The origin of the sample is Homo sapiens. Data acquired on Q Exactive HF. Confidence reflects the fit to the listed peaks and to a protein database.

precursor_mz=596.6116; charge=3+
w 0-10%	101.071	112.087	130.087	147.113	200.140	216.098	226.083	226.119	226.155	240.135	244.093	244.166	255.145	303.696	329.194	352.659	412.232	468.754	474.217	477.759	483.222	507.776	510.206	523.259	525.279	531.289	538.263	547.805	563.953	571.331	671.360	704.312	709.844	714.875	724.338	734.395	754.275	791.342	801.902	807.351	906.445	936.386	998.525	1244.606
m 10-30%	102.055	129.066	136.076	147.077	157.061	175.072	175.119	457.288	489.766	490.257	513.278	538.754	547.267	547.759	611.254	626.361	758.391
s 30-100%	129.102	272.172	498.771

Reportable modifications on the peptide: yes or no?
Yes; phosphorylation on T14.

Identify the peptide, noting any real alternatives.
SSSSSQKDEKITGT[Phospho]PR [very strong, 99%]

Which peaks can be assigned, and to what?
175.12 y1 | 272.17 y2 | 510.21 y4 | 611.25 y5 | 724.34 y6 | 175.07 b2 | 807.35 b8 | 936.39 b9 | 255.15 y2-NH3 | 412.23 y4-H3PO4 | 513.28 y5-H3PO4 | 626.36 y6-H3PO4 | 998.53 y9-H3PO4 | 671.36 y12-H3PO4++ | 714.88 y13-H3PO4++ | 801.90 y15-H3PO4++ | 157.06 b2-H2O | 244.09 b3-H2O | 709.84 b14-H3PO4++ | 147.08 a2 | 563.95 parent-H3PO4+++ | 216.10 internal SQ | 101.07 immonium Q | 102.06 immonium E | 112.09 immonium R-NH3

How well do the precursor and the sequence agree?
Expected m/z 596.6106; deviation +1.8 ppm.

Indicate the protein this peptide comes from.
E3 ubiquitin-protein ligase RBBP6 (RBBP6, Q7Z6E9), residues 1074 to 1089.